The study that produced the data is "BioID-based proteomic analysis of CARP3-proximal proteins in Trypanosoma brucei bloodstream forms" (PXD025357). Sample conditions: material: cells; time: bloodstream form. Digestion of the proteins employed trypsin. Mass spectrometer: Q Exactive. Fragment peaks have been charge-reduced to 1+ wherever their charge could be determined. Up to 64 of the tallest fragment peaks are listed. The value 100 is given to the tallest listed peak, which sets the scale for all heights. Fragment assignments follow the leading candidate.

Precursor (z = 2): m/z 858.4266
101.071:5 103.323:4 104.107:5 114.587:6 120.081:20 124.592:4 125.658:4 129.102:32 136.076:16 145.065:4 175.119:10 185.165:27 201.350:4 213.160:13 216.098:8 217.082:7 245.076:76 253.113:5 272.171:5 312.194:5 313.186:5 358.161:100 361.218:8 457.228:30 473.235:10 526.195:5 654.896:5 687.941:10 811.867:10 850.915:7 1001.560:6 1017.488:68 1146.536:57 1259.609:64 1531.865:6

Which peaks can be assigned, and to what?
175.12 (y1), 361.22 (y3), 1017.49 (y9), 1146.54 (y10), 1259.61 (y11), 245.08 (b2), 358.16 (b3), 457.23 (b4), 217.08 (a2), 185.17 (internal LV-CO), 213.16 (internal LV), 101.07 (immonium Q)

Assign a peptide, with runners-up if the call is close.
DELVLEGNDLEQVSR
Probability correct: 0.99
Could also be: none close

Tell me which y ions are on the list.
y1, y3, y9, y10 and y11.